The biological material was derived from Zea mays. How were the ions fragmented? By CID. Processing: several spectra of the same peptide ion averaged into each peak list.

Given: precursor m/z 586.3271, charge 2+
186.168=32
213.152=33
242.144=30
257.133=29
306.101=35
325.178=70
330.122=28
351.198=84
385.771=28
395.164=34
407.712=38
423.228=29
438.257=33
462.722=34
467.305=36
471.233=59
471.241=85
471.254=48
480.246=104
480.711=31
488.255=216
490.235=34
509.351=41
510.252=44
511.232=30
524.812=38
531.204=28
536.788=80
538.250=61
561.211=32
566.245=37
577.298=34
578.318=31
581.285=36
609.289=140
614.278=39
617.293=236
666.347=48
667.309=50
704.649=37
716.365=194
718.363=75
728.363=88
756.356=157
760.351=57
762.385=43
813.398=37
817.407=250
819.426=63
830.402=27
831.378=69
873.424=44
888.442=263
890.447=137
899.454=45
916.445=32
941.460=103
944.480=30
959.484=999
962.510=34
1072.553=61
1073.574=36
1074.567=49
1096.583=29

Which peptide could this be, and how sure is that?
VIAATVEHFGK [99%]

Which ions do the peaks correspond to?
213.152 (b2+) | 351.198 (y3+) | 438.257 (b5-H2O+) | 471.233 (y4-NH3+) | 471.241 (y9-H2O++) | 480.246 (y9++) | 488.255 (y4+) | 536.788 (y10++) | 617.293 (y5+) | 716.365 (y6+) | 817.407 (y7+) | 888.442 (y8+) | 941.460 (y9-H2O+) | 959.484 (y9+) | 1072.553 (y10+) | 1073.574 (y10+ iso1) | 1074.567 (y10+ iso2)

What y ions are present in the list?
y3, y4, y5, y6, y7, y8, y9 and y10.